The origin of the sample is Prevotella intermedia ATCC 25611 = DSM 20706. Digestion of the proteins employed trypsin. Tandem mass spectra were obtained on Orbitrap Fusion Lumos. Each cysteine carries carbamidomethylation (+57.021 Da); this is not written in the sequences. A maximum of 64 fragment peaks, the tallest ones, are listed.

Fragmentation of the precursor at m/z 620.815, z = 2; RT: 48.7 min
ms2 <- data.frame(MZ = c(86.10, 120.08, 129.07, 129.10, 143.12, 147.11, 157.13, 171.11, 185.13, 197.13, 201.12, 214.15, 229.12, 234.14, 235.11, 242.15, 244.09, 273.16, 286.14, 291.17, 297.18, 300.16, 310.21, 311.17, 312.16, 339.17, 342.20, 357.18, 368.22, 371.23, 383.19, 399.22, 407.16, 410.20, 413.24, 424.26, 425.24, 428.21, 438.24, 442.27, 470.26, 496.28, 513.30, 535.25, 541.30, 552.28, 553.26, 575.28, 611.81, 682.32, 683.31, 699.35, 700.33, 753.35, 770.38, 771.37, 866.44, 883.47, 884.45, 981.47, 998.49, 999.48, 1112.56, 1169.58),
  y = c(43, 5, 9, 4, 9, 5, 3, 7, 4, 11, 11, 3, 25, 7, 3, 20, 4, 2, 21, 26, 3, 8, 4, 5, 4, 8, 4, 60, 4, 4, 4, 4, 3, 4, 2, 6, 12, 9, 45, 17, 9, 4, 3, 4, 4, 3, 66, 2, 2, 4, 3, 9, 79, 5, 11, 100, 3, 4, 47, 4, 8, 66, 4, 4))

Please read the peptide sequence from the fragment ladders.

Precursor m/z 620.815 at 2+ works out to 1239.615 Da neutral mass.

The y series goes from the C-terminus, and its starting value is water plus a proton (19.018):
y1 147.11: +128.09 = K
y2 234.14: +87.03 = S
y3 291.17: +57.03 = G
y4 438.24: +147.07 = F
y5 553.26: +115.02 = possibly D
y6 700.33: +147.07 = F
y7 771.37: +71.04 = A
y8 884.45: +113.08 = L/I
y9 999.48: +115.03 = D
y10 1112.56: +113.08 = L/I
y11 1169.58: +57.02 = G
From the last y ion to the intact peptide (MH+): 71.04 = A

b-ion series, N-terminus onward, starting at 1.007 (a proton):
b? 129.07: +128.06 = possibly Q, or A + G (order not shown)
b? 242.15: +113.08 = L/I
b? 357.18: +115.03 = D
b? 470.26: +113.08 = L/I
b? 541.30: +71.04 = A

So far the sequence reads AGLDLAF{115.02}FGSK, with masses in place of the unread parts. Read L as L or I.

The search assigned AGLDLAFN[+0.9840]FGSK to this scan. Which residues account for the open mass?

115.02: N[+0.9840], 115.027 by calculation
The whole peptide comes to 1239.614 Da, against 1239.615 measured.

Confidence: 0.99
Ion assignments:
771.37 y7
700.33 y6
999.48 y9
553.26 y5
357.18 b4
884.45 y8
438.24 y4
86.10 imm L/I
291.17 y3
229.12 internal LD
286.14 internal GLD
242.15 b3
442.27 a5
201.12 internal LD-28
470.26 b5
129.07 b2
143.12 internal GL-28
339.17 b4-18
300.16 internal DLA
171.11 internal GL
234.14 y2
147.11 y1
753.35 y7-18
120.08 imm F
185.13 internal LA
399.22 internal GLDL
682.32 y6-18
1112.56 y10
535.25 y5-18
1169.58 y11
342.20 internal LDL
541.30 b6
129.10 y1-18
981.47 y9-18
157.13 internal LA-28
866.44 y8-18
407.16 internal N[+0.9840]FGS
513.30 a6
214.15 a3
611.81 precursor-18^2+
273.16 y3-18
413.24 internal LDLA